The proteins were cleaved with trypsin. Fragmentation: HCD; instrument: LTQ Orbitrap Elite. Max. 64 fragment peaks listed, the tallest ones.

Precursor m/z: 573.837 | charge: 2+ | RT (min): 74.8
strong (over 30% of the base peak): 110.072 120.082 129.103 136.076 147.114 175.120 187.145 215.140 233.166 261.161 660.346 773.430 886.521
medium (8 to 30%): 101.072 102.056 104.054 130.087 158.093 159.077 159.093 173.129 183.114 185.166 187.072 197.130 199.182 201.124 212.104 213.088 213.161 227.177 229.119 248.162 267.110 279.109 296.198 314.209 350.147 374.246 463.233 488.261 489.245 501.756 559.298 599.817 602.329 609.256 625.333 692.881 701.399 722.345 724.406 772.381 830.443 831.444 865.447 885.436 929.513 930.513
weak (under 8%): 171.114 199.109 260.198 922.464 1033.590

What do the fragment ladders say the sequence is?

Charge 2+ and m/z 573.837 put the neutral mass of the precursor at 1145.659 Da.

y ladder from the C-terminus, baseline water + proton = 19.018:
y1 175.120: +156.102 = R
y ion 488.261: +313.141 = a stretch that the mass alone does not identify
y ion 559.298: +71.037 = A
y ion 660.346: +101.048 = T
y ion 773.430: +113.084 = L/I
y ion 886.521: +113.091 = L/I
y ion 1033.590: +147.069 = F
Last y -> MH+ (whole peptide): 113.08 = L/I

b ions in order from the N-terminus, measured from a proton (1.007):
b2 261.161: +260.154 = a gap that could be F + L/I
b3 374.246: +113.085 = L/I

Result: LFLLTA<313.141>R, incomplete where a mass is shown. Mass does not tell L from I, so L stands for either.

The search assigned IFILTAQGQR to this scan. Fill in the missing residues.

The gap of 313.141 is QGQ, calculated 313.139.
The peptide's calculated mass is 1145.656 Da.

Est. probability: 0.99
Annotated peaks:
m/z 120.082: immonium F
m/z 233.166: a2
m/z 261.161: b2
m/z 773.430: y7
m/z 660.346: y6
m/z 175.120: y1
m/z 886.521: y8
m/z 559.298: y5
m/z 101.072: immonium Q
m/z 374.246: b3
m/z 158.093: y1-NH3
m/z 488.261: y4
m/z 1033.590: y9